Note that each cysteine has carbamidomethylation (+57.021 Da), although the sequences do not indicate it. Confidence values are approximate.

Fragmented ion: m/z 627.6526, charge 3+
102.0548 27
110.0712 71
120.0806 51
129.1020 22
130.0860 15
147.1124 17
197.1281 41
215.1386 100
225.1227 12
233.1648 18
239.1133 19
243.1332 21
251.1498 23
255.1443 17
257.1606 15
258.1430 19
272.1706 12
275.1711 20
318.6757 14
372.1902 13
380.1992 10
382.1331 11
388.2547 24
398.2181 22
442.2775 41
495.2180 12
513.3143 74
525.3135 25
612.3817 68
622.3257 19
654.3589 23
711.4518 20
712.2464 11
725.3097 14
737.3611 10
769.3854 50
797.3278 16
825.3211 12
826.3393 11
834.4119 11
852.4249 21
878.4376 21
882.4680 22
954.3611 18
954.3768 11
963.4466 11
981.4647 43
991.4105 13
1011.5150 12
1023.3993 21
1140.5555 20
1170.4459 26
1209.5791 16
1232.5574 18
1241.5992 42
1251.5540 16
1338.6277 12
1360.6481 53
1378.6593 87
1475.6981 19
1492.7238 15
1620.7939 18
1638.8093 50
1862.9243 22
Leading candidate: ELFIHTEELDEHLQK
Chance of being right: 99%
Modifications: none; Formula: C84H129N21O28; Precursor mass error: +2.3 ppm; Share of listed intensity explained: 62%; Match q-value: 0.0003; Order taken from the database: E1-L2, F3-I4
Annotated peaks:
* 215.14 = a2
* 1378.66 = y11
* 110.07 = imm. H
* 1360.65 = y11-H2O
* 120.08 = imm. F
* 769.39 = y6
* 1638.81 = y13
* 981.46 = b8-H2O
* 1241.60 = y10
* 102.05 = a1
* 525.31 = y4
* 388.25 = y3
* 654.36 = y5
* 251.15 = int IH
* 398.22 = int FIH
* 882.47 = y7
* 129.10 = y1-H2O
* 243.13 = b2
* 852.42 = b7-H2O
* 1140.56 = y9
* 275.17 = y2
* 258.14 = y2-NH3
* 239.11 = int HT
* 1620.79 = y13-H2O
* 147.11 = y1
* 1209.58 = b10-H2O
* 130.09 = y1-NH3
* 257.16 = y2-H2O
* 318.68 = y5-H2O²⁺
* 372.19 = b3-H2O
* 1338.63 = b11-H2O
* 495.22 = int LDEH
* 225.12 = b2-H2O
* 1011.52 = y8
* 382.13 = int DEH

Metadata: The sample was digested using trypsin. The data come from Orbitrap Fusion Lumos.